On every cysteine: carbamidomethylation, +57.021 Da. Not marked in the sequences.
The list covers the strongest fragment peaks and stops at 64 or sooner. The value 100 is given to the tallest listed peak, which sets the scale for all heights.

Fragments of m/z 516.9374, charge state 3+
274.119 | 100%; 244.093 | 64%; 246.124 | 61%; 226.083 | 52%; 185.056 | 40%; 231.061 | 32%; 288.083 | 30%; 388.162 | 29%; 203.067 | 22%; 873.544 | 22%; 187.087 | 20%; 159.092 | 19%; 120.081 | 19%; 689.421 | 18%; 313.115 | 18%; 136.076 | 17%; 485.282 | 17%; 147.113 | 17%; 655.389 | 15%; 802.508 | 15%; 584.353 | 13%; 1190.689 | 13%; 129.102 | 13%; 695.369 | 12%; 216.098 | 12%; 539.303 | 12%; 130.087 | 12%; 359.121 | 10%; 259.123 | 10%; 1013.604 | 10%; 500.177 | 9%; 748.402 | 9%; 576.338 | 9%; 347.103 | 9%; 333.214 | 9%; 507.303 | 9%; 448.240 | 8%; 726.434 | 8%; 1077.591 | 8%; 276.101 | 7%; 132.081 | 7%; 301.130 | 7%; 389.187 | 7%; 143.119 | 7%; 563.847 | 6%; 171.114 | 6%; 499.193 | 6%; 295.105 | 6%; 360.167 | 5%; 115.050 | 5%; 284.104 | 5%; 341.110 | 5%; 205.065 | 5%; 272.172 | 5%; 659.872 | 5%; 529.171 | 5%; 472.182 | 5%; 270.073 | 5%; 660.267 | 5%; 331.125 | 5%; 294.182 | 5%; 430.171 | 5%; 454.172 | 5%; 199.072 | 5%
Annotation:
* 129.102 = y1-H2O
* 130.087 = y1-NH3
* 147.113 = y1
* 203.067 = a2
* 231.061 = b2
* 244.093 = DGA internal
* 270.073 = b3-H2O
* 276.101 = GM(+15.99)A internal
* 288.083 = b3
* 331.125 = a4
* 333.214 = y3
* 341.110 = b4-H2O
* 359.121 = b4
* 389.187 = ALGM(+15.99) internal
* 448.240 = y4
* 507.303 = y10-CH4SO^2+
* 539.303 = y10^2+
* 576.338 = y5
* 659.872 = y13^2+
* 689.421 = y6
* 802.508 = y7
* 873.544 = y8
* 1013.604 = y10-CH4SO
* 1077.591 = y10
* 1190.689 = y11
Rank 1: DDGALGM(+15.99)ALLKDSVK
Confidence: secure
Modified residues: oxidation on M7 | Chemical formula: C65H113N17O24S | Calculated monoisotopic mass: 1547.7865 Da | Error: +2.5 ppm | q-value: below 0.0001 | Protein match: Gamma interferon inducible lysosomal thiol reductase (SMACR_07058, A0A8S8ZDU8) | Position in protein: 286-300

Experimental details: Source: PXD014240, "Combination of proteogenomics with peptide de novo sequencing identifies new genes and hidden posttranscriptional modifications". Sample origin: Sordaria macrospora. Conditions of this sample: strain: R19027 (wild type); genotype: wild type; genome: PRJNA391581; material: mycelium; time: 7 days; medium: BMM liquid medium; method: trypsin digestion, pH 8. The digesting enzyme was trypsin.